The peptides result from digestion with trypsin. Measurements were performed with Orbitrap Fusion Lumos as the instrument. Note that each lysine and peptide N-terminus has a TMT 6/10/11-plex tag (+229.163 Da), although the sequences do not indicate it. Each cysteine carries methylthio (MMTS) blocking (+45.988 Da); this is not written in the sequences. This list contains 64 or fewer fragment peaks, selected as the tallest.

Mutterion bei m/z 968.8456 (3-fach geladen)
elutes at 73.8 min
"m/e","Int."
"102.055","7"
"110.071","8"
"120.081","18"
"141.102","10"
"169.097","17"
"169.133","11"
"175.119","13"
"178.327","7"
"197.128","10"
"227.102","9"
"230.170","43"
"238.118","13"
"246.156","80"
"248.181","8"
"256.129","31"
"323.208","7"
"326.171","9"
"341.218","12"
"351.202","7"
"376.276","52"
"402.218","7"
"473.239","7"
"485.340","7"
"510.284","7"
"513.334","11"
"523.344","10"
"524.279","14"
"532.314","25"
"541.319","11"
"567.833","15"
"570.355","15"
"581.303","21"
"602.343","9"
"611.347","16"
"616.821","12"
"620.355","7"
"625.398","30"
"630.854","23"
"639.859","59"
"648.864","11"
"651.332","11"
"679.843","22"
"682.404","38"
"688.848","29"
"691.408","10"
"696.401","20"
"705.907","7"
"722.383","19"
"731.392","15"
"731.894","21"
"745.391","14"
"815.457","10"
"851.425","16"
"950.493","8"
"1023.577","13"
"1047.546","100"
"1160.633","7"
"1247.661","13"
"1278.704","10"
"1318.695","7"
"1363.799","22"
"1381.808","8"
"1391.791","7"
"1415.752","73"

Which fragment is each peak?
1047.546 [b8], 246.156 [y2], 1415.752 [y13], 639.859 [b12-98^2], 230.170 [intact tag], 256.129 [int(PAS)], 625.398 [b4-98], 688.848 [b12^2], 532.314 [b9-98^2], 679.843 [b12-18^2], 581.303 [b9^2], 696.401 [b13-98^2], 722.383 [y6], 120.081 [imm(F)], 169.097 [int(PA)], 611.347 [b11-98^2], 851.425 [y7], 567.833 [b10-98^2], 745.391 [b13^2], 524.279 [b8^2], 175.119 [y1], 238.118 [int(PAS-18)], 1247.661 [y11], 616.821 [b10^2], 169.133 [int(PV-28)], 651.332 [b11-18^2], 141.102 [int(PA-28)], 1278.704 [b12-98], 197.128 [int(PV)], 326.171 [int(PVE)], 950.493 [y8], 1391.791 [b13-98], 473.239 [int(PVEF)], 102.055 [imm(E)], 485.340 [b2], 1160.633 [y10], 1318.695 [y12]

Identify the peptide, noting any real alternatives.
VRAS[+79.9663]GPGLNASGIPASLPVEFTIDAR
Confidence in the match: near certain, 99%

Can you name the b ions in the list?
b2, b8, b9, b10, b12 and b13.